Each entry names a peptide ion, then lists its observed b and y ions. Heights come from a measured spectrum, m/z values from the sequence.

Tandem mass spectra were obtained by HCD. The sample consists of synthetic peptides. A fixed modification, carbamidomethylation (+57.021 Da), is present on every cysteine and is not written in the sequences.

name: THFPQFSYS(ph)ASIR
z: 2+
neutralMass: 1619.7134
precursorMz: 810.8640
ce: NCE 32
mz_values: [175.119, 239.114, 288.203, 386.182, 611.294, 1010.434, 1235.546]
intensity_values: [0.10, 1.00, 0.11, 0.96, 0.04, 0.05, 0.19]
assignment: ["y1", "b2", "y2", "b3", "b5", "y8", "y10"]

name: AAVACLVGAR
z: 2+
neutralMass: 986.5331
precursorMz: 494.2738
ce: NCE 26
mz_values: [143.081, 175.119, 242.150, 246.156, 303.178, 313.187, 338.184, 373.703, 402.246, 423.237, 458.755, 473.218, 515.330, 586.302, 675.361, 685.370, 746.398, 845.466, 916.503]
intensity_values: [0.21, 0.04, 0.42, 0.03, 0.29, 0.12, 0.14, 0.08, 0.28, 0.20, 0.03, 0.03, 0.28, 0.05, 0.67, 0.02, 1.00, 0.22, 0.01]
assignment: ["b2", "y1", "b3", "y2", "y3", "b4", "y6^2+", "y7^2+", "y4", "y8^2+", "y9^2+", "b5", "y5", "b6", "y6", "b7", "y7", "y8", "y9"]

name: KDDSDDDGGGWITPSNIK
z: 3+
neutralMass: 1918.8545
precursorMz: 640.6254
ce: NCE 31
mz_values: [147.113, 244.129, 260.197, 279.666, 330.190, 359.156, 374.240, 396.138, 446.188, 453.160, 461.272, 558.325, 561.215, 574.710, 659.372, 676.242, 681.776, 772.456, 791.269, 905.312, 958.536, 962.333, 1148.413, 1261.497]
intensity_values: [0.10, 0.03, 0.04, 0.22, 0.07, 0.04, 0.06, 0.03, 0.02, 0.02, 0.14, 0.99, 0.12, 0.04, 1.00, 0.11, 0.04, 0.59, 0.07, 0.11, 0.03, 0.60, 0.45, 0.03]
assignment: ["y1", "b2", "y2", "y5^2+", "y6^2+", "b3", "y3", "b7^2+", "b4", "b9^2+", "y4", "y5", "b5", "b11^2+", "y6", "b6", "b13^2+", "y7", "b7", "b9", "y8", "b10", "b11", "b12"]

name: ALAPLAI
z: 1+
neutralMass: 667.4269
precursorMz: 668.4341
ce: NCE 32
mz_values: [185.128, 203.139, 256.166, 316.223, 353.218, 413.276, 466.302, 484.313, 537.340]
intensity_values: [0.20, 0.08, 0.11, 0.07, 0.26, 1.00, 0.15, 0.14, 0.12]
assignment: ["b2", "y2", "b3", "y3", "b4", "y4", "b5", "y5", "b6"]

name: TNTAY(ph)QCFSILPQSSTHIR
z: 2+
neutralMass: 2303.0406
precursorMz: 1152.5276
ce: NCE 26
mz_values: [175.119, 317.146, 425.262, 613.342, 631.212, 700.374, 759.271, 919.302, 925.485, 958.940, 994.458, 1038.569, 1044.982, 1066.370, 1151.653, 1238.685, 1266.486, 1379.570, 1385.754, 1545.784, 1673.843]
intensity_values: [0.06, 0.02, 0.02, 0.02, 0.02, 0.05, 0.05, 0.02, 1.00, 0.09, 0.05, 0.34, 0.07, 0.02, 0.08, 0.11, 0.06, 0.12, 0.06, 0.08, 0.02]
assignment: ["y1", "b3", "y3", "y5", "b5", "y6", "b6", "b7", "y8", "y15^2+", "y16^2+", "y9", "y17^2+", "b8", "y10", "y11", "b10", "b11", "y12", "y13", "y14"]